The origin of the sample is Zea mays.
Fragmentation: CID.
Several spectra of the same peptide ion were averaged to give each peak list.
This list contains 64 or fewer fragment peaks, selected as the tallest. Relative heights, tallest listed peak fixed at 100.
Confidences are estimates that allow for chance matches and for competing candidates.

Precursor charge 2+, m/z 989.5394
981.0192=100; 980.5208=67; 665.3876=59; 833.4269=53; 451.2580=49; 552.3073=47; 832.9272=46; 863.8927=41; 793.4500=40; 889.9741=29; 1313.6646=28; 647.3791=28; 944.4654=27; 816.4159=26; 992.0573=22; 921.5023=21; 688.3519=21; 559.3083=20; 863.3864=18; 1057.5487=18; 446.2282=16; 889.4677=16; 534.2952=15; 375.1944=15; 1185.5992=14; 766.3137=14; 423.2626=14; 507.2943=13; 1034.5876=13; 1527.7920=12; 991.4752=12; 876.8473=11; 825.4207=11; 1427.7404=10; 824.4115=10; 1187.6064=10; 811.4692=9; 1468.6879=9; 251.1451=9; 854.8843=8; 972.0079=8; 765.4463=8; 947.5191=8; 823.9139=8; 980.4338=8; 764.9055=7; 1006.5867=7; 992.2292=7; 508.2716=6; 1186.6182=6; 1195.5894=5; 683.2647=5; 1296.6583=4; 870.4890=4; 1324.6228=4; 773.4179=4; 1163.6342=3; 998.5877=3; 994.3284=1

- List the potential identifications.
  SLLHTIQQLQQELAEAR [confident]

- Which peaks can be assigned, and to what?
  251.15  internal LH
375.19  y3
423.26  a4
446.23  y4
451.26  b4
534.30  b5-H2O
552.31  b5
559.31  y5
647.38  b6-H2O
665.39  b6
688.35  y6
765.45  a7
793.45  b7
816.42  y7
823.91  y14-H2O++
824.41  y14-NH3++
832.93  y14++
833.43  y14++ isotope
889.47  y15++
889.97  y15++ isotope
921.50  b8
944.47  y8
980.52  precursor-H2O++
981.02  precursor-NH3++
1006.59  a9
1034.59  b9
1057.55  y9
1185.60  y10
1186.62  y10 isotope
1313.66  y11
1527.79  y13

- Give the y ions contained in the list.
  y3, y4, y5, y6, y7, y8, y9, y10, y11, y13, y14 and y15.